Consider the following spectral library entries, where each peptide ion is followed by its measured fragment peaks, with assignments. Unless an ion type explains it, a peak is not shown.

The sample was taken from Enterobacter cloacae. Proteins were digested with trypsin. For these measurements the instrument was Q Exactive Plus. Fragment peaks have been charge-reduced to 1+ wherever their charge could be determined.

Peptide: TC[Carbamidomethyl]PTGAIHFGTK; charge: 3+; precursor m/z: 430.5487
1. 110.072 | 25 immonium H
2. 120.081 | 34 immonium F
3. 129.103 | 36 y1-H2O
4. 130.087 | 14 y1-NH3
5. 147.113 | 22 y1
6. 234.091 | 23 a2
7. 262.086 | 39 b2
8. 305.183 | 15 y3
9. 327.167 | 15 internal-PTGA
10. 452.252 | 33 y4
11. 589.311 | 43 y5
12. 702.393 | 16 y6
13. 830.453 | 83 y8
14. 931.501 | 100 y9
15. 1028.557 | 41 y10
Certainty: 99%

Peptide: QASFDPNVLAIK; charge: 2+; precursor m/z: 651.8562
1. 101.072 | 11 a1
2. 120.081 | 78 immonium F
3. 129.103 | 39 y1-H2O
4. 130.087 | 23 y1-NH3
5. 147.113 | 46 y1
6. 172.108 | 25 a2
7. 182.093 | 12 b2-H2O
8. 200.103 | 20 b2
9. 207.113 | 13 internal-SF-CO
10. 235.107 | 9 internal-SF
11. 260.198 | 9 y2
12. 270.108 | 8 b3-NH3
13. 311.171 | 10 internal-PNV
14. 331.235 | 21 y3
15. 350.136 | 12 internal-SFD
16. 444.319 | 18 y4
17. 495.294 | 16 internal-PNVLA
18. 531.219 | 25 b5-H2O
19. 642.858 | 21 precursor-H2O^2+
20. 643.349 | 11 precursor-NH3^2+
21. 754.485 | 100 y7
22. 842.377 | 9 b8-NH3
23. 869.511 | 22 y8
24. 1016.578 | 9 y9
25. 1025.511 | 10 b10-H2O
26. 1103.611 | 23 y10
Certainty: 99%